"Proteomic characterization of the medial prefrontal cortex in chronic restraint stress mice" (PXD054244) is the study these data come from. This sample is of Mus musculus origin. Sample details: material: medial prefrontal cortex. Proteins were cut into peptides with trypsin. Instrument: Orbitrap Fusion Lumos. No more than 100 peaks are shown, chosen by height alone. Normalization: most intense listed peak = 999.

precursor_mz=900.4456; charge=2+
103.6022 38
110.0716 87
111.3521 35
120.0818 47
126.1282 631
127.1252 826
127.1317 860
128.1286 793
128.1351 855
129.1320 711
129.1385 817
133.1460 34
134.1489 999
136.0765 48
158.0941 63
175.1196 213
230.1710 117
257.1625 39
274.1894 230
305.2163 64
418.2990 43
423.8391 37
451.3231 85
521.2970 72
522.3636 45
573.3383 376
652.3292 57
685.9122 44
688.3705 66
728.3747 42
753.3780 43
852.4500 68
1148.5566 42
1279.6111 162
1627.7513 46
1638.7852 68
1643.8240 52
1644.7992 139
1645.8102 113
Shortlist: {"(+304.21)-TDMTVMEDAVEVR": "99%"}
Modified residues: a TMTpro tag on the N-terminus; Precursor error: +0.0 ppm; Bonds covered: 8 of 12; Species: Mus musculus
Peak annotations: 126.13 reporter ion; 127.13 reporter ion; 127.13 reporter ion; 128.13 reporter ion; 128.14 reporter ion; 129.13 reporter ion; 129.14 reporter ion; 133.15 reporter ion; 134.15 reporter ion; 158.09 y1-NH3; 175.12 y1; 257.16 y2-NH3; 274.19 y2; 305.22 cleaved tag; 521.30 b2; 573.34 y5; 652.33 b3; 688.37 y6; 753.38 b4; 852.45 b5; 1148.56 y10; 1279.61 y11